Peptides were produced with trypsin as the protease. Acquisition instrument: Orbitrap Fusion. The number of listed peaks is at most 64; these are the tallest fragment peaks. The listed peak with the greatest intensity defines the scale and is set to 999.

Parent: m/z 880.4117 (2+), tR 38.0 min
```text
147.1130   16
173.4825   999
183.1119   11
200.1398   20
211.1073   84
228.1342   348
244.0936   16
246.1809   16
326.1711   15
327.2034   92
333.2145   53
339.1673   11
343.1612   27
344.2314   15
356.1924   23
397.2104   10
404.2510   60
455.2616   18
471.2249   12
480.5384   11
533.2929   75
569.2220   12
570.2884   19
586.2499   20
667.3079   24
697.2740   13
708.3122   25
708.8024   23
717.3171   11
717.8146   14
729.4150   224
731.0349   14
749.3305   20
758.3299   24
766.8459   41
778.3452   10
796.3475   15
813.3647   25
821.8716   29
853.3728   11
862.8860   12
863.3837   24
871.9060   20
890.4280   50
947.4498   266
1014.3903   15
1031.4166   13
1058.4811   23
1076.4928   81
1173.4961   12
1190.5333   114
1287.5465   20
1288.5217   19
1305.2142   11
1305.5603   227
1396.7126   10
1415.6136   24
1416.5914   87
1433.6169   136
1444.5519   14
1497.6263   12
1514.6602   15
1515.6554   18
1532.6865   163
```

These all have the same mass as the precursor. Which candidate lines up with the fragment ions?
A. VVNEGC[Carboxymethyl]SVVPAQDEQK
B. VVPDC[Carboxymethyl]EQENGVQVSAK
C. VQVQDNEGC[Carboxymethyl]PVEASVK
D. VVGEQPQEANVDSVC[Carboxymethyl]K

Answer: C
The b and y ion matches total 1 for A, 2 for B, 21 for C and 2 for D.

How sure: very high, 99%
Ion assignments: 147.1130 -> y1; 200.1398 -> a2; 211.1073 -> b2-NH3; 228.1342 -> b2; 244.0936 -> int QD; 246.1809 -> y2; 326.1711 -> int PVE; 327.2034 -> b3; 333.2145 -> y3; 343.1612 -> int VQD; 356.1924 -> int QVQ; 397.2104 -> int PVEA; 404.2510 -> y4; 455.2616 -> b4; 533.2929 -> y5; 570.2884 -> b5; 667.3079 -> b6-NH3; 708.3122 -> y13-H2O(2+); 708.8024 -> y13-NH3(2+); 717.3171 -> y13(2+); 717.8146 -> y13(2+) isotope; 729.4150 -> y7; 758.3299 -> y14-NH3(2+); 766.8459 -> y14(2+); 796.3475 -> b7-NH3; 813.3647 -> b7; 821.8716 -> y15-H2O(2+); 853.3728 -> b8-NH3; 871.9060 -> precursor-NH3(2+); 890.4280 -> y8; 947.4498 -> y9; 1014.3903 -> b9-NH3; 1031.4166 -> b9; 1058.4811 -> y10-H2O; 1076.4928 -> y10; 1173.4961 -> y11-NH3; 1190.5333 -> y11; 1287.5465 -> y12-H2O; 1288.5217 -> y12-NH3; 1305.5603 -> y12; 1415.6136 -> y13-H2O; 1416.5914 -> y13-NH3; 1433.6169 -> y13; 1497.6263 -> b14-NH3; 1515.6554 -> y14-NH3; 1532.6865 -> y14